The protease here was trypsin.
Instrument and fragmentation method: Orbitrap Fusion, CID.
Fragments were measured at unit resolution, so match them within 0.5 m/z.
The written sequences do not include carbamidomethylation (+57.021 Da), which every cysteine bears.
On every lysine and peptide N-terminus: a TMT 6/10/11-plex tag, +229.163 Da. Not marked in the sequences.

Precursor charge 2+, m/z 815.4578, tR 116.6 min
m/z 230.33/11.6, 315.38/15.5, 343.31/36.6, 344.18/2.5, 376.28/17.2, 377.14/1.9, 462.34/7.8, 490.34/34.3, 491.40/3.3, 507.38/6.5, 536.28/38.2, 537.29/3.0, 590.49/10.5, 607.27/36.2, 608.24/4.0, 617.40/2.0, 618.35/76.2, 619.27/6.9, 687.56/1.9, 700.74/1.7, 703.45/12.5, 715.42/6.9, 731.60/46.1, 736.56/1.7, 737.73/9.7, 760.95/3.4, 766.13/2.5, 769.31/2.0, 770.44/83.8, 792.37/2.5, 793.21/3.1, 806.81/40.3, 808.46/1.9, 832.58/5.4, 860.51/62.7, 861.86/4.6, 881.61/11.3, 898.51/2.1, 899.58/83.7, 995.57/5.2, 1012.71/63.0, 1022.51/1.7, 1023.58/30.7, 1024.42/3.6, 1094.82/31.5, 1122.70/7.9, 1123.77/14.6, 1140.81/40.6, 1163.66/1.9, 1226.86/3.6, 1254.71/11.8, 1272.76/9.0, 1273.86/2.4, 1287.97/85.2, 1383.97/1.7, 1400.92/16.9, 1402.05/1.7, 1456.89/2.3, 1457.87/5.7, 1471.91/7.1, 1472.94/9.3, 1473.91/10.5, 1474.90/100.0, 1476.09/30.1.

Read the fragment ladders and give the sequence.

For the precursor at m/z 815.4578 in charge state 2+, the neutral mass is 1628.901 Da.

From a start of water plus a proton (19.018), the y ions read from the C-terminal end:
y1 376.28: +357.26 = K(+229.16)
y2 536.28: +160.00 = C(+57.02)
y3 607.27: +70.99 = A
y4 770.44: +163.17 = Y
y5 899.58: +129.14 = E
y6 1012.71: +113.13 = L/I
y7 1140.81: +128.10 = Q
y8 1287.97: +147.16 = F
Gap from the last y ion to MH+: 341.94 = L/I with the terminal +229.16

b ions, from the N-terminus, starting at a proton (1.007):
b1 343.31: +342.30 = L/I with the terminal +229.16
b2 490.34: +147.03 = F
b3 618.35: +128.01 = Q
b4 731.60: +113.25 = L/I
b5 860.51: +128.91 = E
b6 1023.58: +163.07 = Y
b7 1094.82: +71.24 = A
b8 1254.71: +159.89 = C(+57.02)
The gap from the last b ion to the whole peptide (MH+, less water) is 357.19, which corresponds to K(+229.16)

Matched to LFQIEYACK, 1628.900 Da calc. The masses do not tell L from I, so that choice is not read from the ladders.

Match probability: 0.99
Matched peaks: y8 at 1287.97; y4 at 770.44; y5 at 899.58; b3 at 618.35; y6 at 1012.71; b5 at 860.51; b4 at 731.60; y7 at 1140.81; p-H2O++ at 806.81; y2 at 536.28; b1 at 343.31; y3 at 607.27; b2 at 490.34; b7 at 1094.82; b6 at 1023.58; y1 at 376.28; a1 at 315.38; y7-NH3 at 1123.77; a4 at 703.45; b8 at 1254.71; y5-H2O at 881.61; a3 at 590.49; y7-H2O at 1122.70; a2 at 462.34; b3 M+1 at 619.27; a5 at 832.58; y3 M+1 at 608.24; b6 M+1 at 1024.42; b2 M+1 at 491.40; y2 M+1 at 537.29; y1 M+1 at 377.14